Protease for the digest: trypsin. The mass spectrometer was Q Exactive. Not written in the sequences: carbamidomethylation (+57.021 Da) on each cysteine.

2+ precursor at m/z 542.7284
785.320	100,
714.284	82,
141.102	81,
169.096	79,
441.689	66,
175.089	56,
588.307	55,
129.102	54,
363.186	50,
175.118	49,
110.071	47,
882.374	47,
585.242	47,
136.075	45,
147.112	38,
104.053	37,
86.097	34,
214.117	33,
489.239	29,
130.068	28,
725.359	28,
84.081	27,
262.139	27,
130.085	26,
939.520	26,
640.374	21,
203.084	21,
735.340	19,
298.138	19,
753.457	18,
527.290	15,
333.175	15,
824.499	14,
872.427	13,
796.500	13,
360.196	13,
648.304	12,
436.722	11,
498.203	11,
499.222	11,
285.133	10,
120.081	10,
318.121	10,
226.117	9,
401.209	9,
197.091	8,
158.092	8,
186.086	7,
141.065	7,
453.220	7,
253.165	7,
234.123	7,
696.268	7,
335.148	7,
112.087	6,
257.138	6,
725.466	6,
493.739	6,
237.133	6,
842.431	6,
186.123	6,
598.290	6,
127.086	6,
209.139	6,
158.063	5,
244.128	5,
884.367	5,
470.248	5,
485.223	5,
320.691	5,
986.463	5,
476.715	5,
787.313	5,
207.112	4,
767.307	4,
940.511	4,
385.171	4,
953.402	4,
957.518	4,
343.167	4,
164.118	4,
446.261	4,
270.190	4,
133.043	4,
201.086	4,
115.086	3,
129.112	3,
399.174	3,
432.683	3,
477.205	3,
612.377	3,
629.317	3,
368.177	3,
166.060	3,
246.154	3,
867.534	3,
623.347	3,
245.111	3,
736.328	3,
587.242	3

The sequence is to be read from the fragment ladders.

Precursor m/z 542.7284 at 2+ works out to 1083.442 Da neutral mass.

From the C-terminus, the y series, with water plus one proton (19.018) as its origin:
y1 175.118: +156.100 = R
y2 335.148: +160.030 = C(+57.02)
y4 585.242: +250.094 = a gap that may be S + Y (this step gives no order)
y5 714.284: +129.042 = E
y6 785.320: +71.036 = A
y7 882.374: +97.054 = P
y8 953.402: +71.028 = A
Step from the final y ion to the whole peptide (MH+): 131.05 = M

b-ion ladder, read starting at the N-terminus, from a single proton (1.007):
b2 203.084: +202.077 = a gap that may be A + M, or D + S, or T + T (this step gives no order)
b 587.242: +384.158 = an unassigned stretch
What remains between the final b ion and the whole peptide (MH+, less water)? 479.20 = an unassigned stretch

Across the two ladders, b 587.242 to the complement of y 585.242: 87.03 = S
Across the two ladders, b 587.242 to the complement of y 335.148: 163.07 = Y

The matched peptide reads MAPAESYCR and has a calculated mass of 1083.448 Da.

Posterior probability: 99%
Peak assignments:
104.05	M immonium
112.09	R-NH3 immonium
129.11	R immonium
133.04	C(cam) immonium
136.08	Y immonium
158.09	y1-NH3
175.09	a2
175.12	y1
203.08	b2
298.14	internal PAE
318.12	y2-NH3
335.15	y2
385.17	internal PAES
432.68	y7-H2O++
441.69	y7++
477.21	y8++
585.24	y4
587.24	b6
696.27	y5-H2O
714.28	y5
767.31	y6-H2O
785.32	y6
882.37	y7
953.40	y8
Probably mixed in: LRQELLADK, charge 2, m/z 543.32; its peaks: y1 147.11, y2 262.14, b2 270.19, y3 333.18, y4 446.26, b4 527.29, b5 640.37, b6 753.46, b7 824.50, b8 939.52